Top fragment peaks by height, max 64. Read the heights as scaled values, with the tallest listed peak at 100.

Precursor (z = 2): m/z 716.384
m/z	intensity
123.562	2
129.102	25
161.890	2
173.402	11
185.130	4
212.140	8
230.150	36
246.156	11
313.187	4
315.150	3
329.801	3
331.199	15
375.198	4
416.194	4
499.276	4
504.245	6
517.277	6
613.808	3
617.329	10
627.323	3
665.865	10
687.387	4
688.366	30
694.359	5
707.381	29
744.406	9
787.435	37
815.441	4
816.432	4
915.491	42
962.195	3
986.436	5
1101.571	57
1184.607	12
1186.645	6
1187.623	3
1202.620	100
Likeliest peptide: TKTWQVALQ[Deamidated]EAR - 99%
Formula: C63H102N18O20 | Calculated mass: 1430.7518 Da | Bond coverage: 10 of 11 | Taxon: Ferrimicrobium acidiphilum
Fragment assignments:
185.130	AL internal
212.140	b2-H2O
230.150	b2
246.156	y2
313.187	b3-H2O
331.199	b3
375.198	y3
416.194	TWQ internal
504.245	y4
517.277	b4
617.329	y5
627.323	b5-H2O
665.865	y11++
688.366	y6
707.381	prec-H2O++
744.406	b6
787.435	y7
815.441	b7
915.491	y8
1101.571	y9
1184.607	y10-H2O
1202.620	y10

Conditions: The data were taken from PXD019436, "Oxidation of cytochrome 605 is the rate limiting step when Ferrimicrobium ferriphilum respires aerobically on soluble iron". This one is from Ferrimicrobium acidiphilum DSM 19497. Experimental condition: strain: DSM 19497; material: cells. Enzymatic digestion was performed using trypsin. Peptides were fragmented with HCD and the spectra were recorded on Orbitrap Fusion.